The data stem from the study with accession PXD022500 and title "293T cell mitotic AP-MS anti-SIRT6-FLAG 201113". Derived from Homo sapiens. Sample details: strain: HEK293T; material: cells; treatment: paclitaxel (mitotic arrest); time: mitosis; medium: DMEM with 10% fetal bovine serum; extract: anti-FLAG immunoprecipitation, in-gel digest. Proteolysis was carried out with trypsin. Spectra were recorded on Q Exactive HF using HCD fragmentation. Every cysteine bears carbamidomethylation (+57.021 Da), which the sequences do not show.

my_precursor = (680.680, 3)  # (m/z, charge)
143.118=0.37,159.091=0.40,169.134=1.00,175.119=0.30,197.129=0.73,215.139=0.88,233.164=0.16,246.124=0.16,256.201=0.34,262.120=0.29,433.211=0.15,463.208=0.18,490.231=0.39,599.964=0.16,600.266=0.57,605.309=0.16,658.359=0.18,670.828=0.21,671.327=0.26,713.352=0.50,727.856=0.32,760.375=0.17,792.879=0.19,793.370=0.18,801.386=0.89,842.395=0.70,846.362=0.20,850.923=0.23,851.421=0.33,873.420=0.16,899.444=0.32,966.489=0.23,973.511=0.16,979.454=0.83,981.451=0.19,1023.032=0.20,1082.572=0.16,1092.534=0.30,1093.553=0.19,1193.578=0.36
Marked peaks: 175.12 is y1 +R, 463.21 is y3 +CQ, 600.27 is y4 +H, 713.35 is y5 +I, 842.40 is y6 +E, 979.45 is y7 +H, 490.23 is y7++, 1092.53 is y8 +I, 1193.58 is y9 +T, 670.83 is y10++ +F, 727.86 is y11++ +N, 801.39 is y12++ +F, 850.92 is y13++ +V, 899.44 is y14++ +P, 599.96 is y14+++, 792.88 is y12-NH3++, 215.14 is a2, 169.13 is internal PV-CO, 197.13 is internal PV, 262.12 is internal FN, 605.31 is internal PVFNF, 671.33 is y10++ isotope, 851.42 is y13++ isotope
Interpretation: EIPVFNFTIHEIHCQR (very strong)
Mods: only the fixed ones
Molecular formula: C92H138N26O25S
Share of listed intensity explained: 74%
Backbone bonds with an ion: 13 of 15
Residues whose order the peaks leave open: E1-I2, C14-Q15